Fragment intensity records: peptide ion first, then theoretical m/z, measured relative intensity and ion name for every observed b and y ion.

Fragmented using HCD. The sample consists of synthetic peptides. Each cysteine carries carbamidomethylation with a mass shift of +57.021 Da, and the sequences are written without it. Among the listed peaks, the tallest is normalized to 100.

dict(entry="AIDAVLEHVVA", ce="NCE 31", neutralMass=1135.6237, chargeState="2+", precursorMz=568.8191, peaks=[(185.13, 100.0, "b2+"), (189.12, 22.4, "y2+"), (288.19, 2.6, "y3+"), (300.16, 98.7, "b3+"), (371.19, 54.0, "b4+"), (383.73, 1.3, "y7++"), (425.25, 44.7, "y4+"), (470.26, 21.1, "b5+"), (524.30, 2.6, "b10++"), (554.29, 18.4, "y5+"), (583.34, 5.3, "b6+"), (667.38, 40.8, "y6+"), (712.39, 6.6, "b7+"), (766.45, 26.3, "y7+"), (837.48, 22.4, "y8+"), (849.45, 38.2, "b8+"), (948.51, 56.6, "b9+"), (952.51, 82.9, "y9+"), (1047.58, 2.6, "b10+")])

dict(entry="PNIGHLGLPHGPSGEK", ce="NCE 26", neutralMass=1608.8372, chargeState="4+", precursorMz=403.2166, peaks=[(147.11, 23.4, "y1+"), (167.09, 3.1, "y3++"), (212.10, 25.0, "b2+"), (259.13, 21.9, "y5++"), (260.14, 35.9, "b5++"), (287.65, 10.9, "y6++"), (316.68, 7.8, "b6++"), (325.19, 6.2, "b3+"), (333.18, 9.4, "y3+"), (345.19, 10.9, "b7++"), (346.19, 34.4, "b10+++"), (356.17, 10.9, "y7++"), (364.53, 4.7, "y11+++"), (365.20, 23.4, "b11+++"), (382.21, 10.9, "b4+"), (401.73, 29.7, "b8++"), (404.70, 73.4, "y8++"), (410.22, 12.5, "y12+++"), (420.21, 23.4, "y4+"), (429.23, 29.7, "y13+++"), (445.57, 4.7, "b14+++"), (450.26, 10.9, "b9++"), (461.24, 7.8, "y9++"), (466.92, 26.6, "y14+++"), (488.58, 7.8, "b15+++"), (489.75, 40.6, "y10++"), (504.94, 51.6, "y15+++"), (517.26, 40.6, "y5+"), (518.79, 6.2, "b10++"), (519.27, 45.3, "b5+"), (546.30, 32.8, "y11++"), (547.30, 18.8, "b11++"), (574.28, 100.0, "y6+"), (614.83, 12.5, "y12++"), (643.34, 34.4, "y13++"), (667.85, 4.7, "b14++"), (689.37, 7.8, "b7+"), (711.34, 17.2, "y7+"), (802.46, 32.8, "b8+"), (808.39, 32.8, "y8+"), (899.51, 3.1, "b9+"), (978.50, 9.4, "y10+"), (1091.58, 6.2, "y11+")])

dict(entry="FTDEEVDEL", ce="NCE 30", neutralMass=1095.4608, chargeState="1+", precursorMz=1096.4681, peaks=[(249.12, 48.0, "b2+"), (261.14, 4.0, "y2+"), (364.15, 64.0, "b3+"), (376.17, 9.0, "y3+"), (493.19, 84.0, "b4+"), (622.24, 100.0, "b5+"), (721.30, 21.0, "b6+"), (836.33, 19.0, "b7+")])

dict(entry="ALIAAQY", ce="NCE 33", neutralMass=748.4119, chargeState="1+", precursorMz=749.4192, peaks=[(182.08, 6.0, "y1+"), (185.13, 85.0, "b2+"), (298.21, 100.0, "b3+"), (310.14, 29.0, "y2+"), (369.25, 63.0, "b4+"), (381.18, 9.0, "y3+"), (440.29, 27.0, "b5+"), (452.21, 4.0, "y4+"), (565.30, 3.0, "y5+"), (568.35, 3.0, "b6+")])

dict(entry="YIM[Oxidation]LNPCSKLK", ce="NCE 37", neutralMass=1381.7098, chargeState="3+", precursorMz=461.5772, peaks=[(147.11, 41.0, "y1+"), (260.20, 35.0, "y2+"), (277.15, 36.0, "b2+"), (366.71, 40.0, "y6++"), (388.29, 14.0, "y3+"), (423.73, 4.0, "y7++"), (424.19, 65.0, "b3+"), (475.32, 49.0, "y4+"), (537.27, 5.0, "b4+"), (553.79, 3.0, "y9++"), (635.35, 42.0, "y5+"), (651.32, 4.0, "b5+"), (732.41, 100.0, "y6+"), (846.45, 23.0, "y7+"), (959.53, 10.0, "y8+"), (1106.57, 1.0, "y9+")])

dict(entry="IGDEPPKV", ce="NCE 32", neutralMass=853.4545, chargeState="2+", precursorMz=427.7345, peaks=[(118.09, 3.0, "y1+"), (171.11, 11.0, "b2+"), (246.18, 5.0, "y2+"), (286.14, 10.0, "b3+"), (343.23, 18.0, "y3+"), (415.18, 3.0, "b4+"), (440.29, 100.0, "y4+"), (512.24, 1.0, "b5+"), (569.33, 14.0, "y5+"), (684.36, 8.0, "y6+"), (741.38, 63.0, "y7+")])

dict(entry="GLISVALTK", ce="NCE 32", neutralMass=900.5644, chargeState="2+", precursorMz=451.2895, peaks=[(147.11, 6.0, "y1+"), (171.11, 21.0, "b2+"), (248.16, 27.0, "y2+"), (284.20, 5.0, "b3+"), (361.24, 17.0, "y3+"), (366.24, 2.0, "y7++"), (371.23, 18.0, "b4+"), (432.28, 24.0, "y4+"), (531.35, 21.0, "y5+"), (618.38, 100.0, "y6+"), (731.47, 47.0, "y7+")])

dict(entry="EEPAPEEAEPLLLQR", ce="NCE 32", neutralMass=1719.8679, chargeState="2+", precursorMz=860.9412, peaks=[(175.12, 13.0, "y1+"), (259.09, 29.0, "b2+"), (303.18, 8.0, "y2+"), (356.15, 43.0, "b3+"), (416.26, 14.0, "y3+"), (427.18, 24.0, "b4+"), (524.24, 6.0, "b5+"), (529.35, 8.0, "y4+"), (642.43, 3.0, "y5+"), (647.85, 89.0, "y11++"), (683.37, 7.0, "y12++"), (731.90, 19.0, "y13++"), (739.48, 97.0, "y6+"), (868.53, 28.0, "y7+"), (939.56, 38.0, "y8+"), (1068.60, 34.0, "y9+"), (1197.65, 15.0, "y10+"), (1294.70, 100.0, "y11+"), (1365.74, 10.0, "y12+"), (1462.79, 8.0, "y13+")])

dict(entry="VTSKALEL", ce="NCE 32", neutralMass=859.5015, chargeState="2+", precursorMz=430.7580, peaks=[(132.10, 100.0, "y1+"), (201.12, 59.8, "b2+"), (261.14, 13.8, "y2+"), (365.21, 4.6, "b7++"), (487.29, 19.5, "b5+"), (573.36, 24.1, "y5+"), (600.37, 16.1, "b6+"), (660.39, 86.2, "y6+"), (729.41, 16.1, "b7+"), (761.44, 74.7, "y7+")])

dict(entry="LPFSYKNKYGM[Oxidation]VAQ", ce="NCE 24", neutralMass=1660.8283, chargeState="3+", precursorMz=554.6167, peaks=[(147.08, 100.0, "y1+"), (211.14, 21.4, "b2+"), (218.11, 26.2, "y2+"), (317.18, 2.4, "y3+"), (358.21, 4.8, "b3+"), (445.24, 2.4, "b4+"), (489.77, 2.4, "b8++"), (571.31, 2.4, "b9++"), (608.31, 2.4, "b5+"), (609.30, 3.6, "y10++"), (652.82, 15.5, "y11++"), (673.33, 9.5, "b11++"), (684.30, 2.4, "y6+"), (722.87, 33.3, "b12++"), (726.35, 61.9, "y12++"), (736.40, 2.4, "b6+"), (758.39, 98.8, "b13++"), (774.88, 67.8, "y13++"), (926.44, 2.4, "y8+")])

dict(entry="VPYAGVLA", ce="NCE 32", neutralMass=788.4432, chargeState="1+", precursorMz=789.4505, peaks=[(197.13, 29.0, "b2+"), (203.14, 9.0, "y2+"), (360.19, 21.0, "b3+"), (430.27, 4.0, "y5+"), (431.23, 28.0, "b4+"), (488.25, 100.0, "b5+"), (587.32, 57.0, "b6+"), (690.38, 15.0, "y7+"), (700.40, 13.0, "b7+")])

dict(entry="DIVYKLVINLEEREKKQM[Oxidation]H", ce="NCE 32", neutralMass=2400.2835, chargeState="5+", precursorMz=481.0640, peaks=[(156.08, 90.0, "y1+"), (229.12, 55.0, "b2+"), (303.11, 11.0, "y2+"), (328.19, 13.0, "b3+"), (344.18, 7.0, "y5++"), (367.85, 9.0, "y8+++"), (431.17, 5.0, "y3+"), (448.56, 7.0, "y10+++"), (486.58, 13.0, "y11+++"), (486.76, 6.0, "y7++"), (524.27, 23.0, "y12+++"), (551.28, 29.0, "y8++"), (557.29, 17.0, "y13+++"), (559.27, 7.0, "y4+"), (572.32, 4.0, "b14+++"), (594.99, 18.0, "y14+++"), (615.80, 45.0, "y9++"), (637.69, 60.0, "y15+++"), (672.34, 48.0, "y10++"), (692.04, 19.0, "y16+++"), (729.36, 100.0, "y11++"), (732.43, 13.0, "b6+"), (785.90, 68.0, "y12++"), (835.44, 43.0, "y13++"), (891.98, 41.0, "y14++")])